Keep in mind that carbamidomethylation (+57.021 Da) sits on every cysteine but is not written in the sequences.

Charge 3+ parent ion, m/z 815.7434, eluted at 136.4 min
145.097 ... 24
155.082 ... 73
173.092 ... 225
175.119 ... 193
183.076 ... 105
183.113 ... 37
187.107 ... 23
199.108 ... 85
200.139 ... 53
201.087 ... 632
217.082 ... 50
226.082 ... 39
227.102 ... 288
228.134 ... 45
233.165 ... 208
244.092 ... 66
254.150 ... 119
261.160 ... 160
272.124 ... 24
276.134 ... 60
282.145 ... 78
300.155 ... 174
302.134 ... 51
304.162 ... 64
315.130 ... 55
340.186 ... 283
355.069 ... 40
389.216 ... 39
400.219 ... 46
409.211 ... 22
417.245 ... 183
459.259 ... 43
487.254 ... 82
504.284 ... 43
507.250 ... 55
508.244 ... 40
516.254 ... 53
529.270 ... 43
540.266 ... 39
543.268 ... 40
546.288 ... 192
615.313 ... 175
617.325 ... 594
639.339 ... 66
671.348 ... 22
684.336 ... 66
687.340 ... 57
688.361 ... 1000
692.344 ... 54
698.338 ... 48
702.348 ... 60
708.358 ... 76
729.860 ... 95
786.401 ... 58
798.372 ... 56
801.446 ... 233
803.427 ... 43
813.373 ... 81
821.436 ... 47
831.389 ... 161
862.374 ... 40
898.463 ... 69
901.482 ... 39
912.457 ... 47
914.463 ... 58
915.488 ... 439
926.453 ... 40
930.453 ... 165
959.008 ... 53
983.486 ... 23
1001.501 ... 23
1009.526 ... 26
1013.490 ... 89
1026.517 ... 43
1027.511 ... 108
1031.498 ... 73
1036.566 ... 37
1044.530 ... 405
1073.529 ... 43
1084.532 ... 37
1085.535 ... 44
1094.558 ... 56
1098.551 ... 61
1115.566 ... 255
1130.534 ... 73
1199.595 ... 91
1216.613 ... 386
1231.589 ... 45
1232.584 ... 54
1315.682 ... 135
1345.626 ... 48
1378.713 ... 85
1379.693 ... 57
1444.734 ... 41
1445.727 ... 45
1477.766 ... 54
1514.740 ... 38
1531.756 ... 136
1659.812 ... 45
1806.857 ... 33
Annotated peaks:
175.119 → y1 +R
304.162 → y2 +E
417.245 → y3 +L
546.288 → y4 +E
617.325 → y5 +A
688.361 → y6 +A
801.446 → y7 +L
915.488 → y8 +N
1044.530 → y9 +E
1115.566 → y10 +A
1216.613 → y11 +T
1315.682 → y12 +V
1444.734 → y13 +E
1531.756 → y14 +S
1659.812 → y15 +Q
1073.529 → y19^2
201.087 → b2 +EA
300.155 → b3 +V
639.339 → b6 +PEL
786.401 → b7 +F
914.463 → b8 +Q
1001.501 → b9 +S
1130.534 → b10 +E
400.219 → y3-17
898.463 → y8-17
1026.517 → y9-18
1027.511 → y9-17
1199.595 → y11-17
1514.740 → y14-17
183.076 → b2-18
282.145 → b3-18
508.244 → b5-18
983.486 → b9-18
173.092 → a2
199.108 → internal PE-28
200.139 → internal NL-28
217.082 → internal SE
226.082 → internal EN-18
227.102 → internal PE
228.134 → internal NL
233.165 → internal LF-28
244.092 → internal EN
261.160 → internal LF
272.124 → internal AAE
276.134 → internal FQ
302.134 → internal TAE
315.130 → internal AEN
340.186 → internal PEL
389.216 → internal LFQ
487.254 → internal PELF
615.313 → internal PELFQ
702.348 → internal PELFQS
1445.727 → y13 isotope
Candidate peptides:
  EAVPELFQSEVTAENLAAELER	firm, 99%
Calculated mass: 2444.2071 Da | Explained intensity: 76% | Observed mass: 2444.208 Da

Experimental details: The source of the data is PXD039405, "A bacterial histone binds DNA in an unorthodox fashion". Sample conditions: organism: Bdellovibrio bacteriovorus; material: cells; extract: whole cell extract; method: Q Exactive, HCD, 120 min gradient. The proteins underwent trypsin digestion. Spectra were acquired by HCD fragmentation.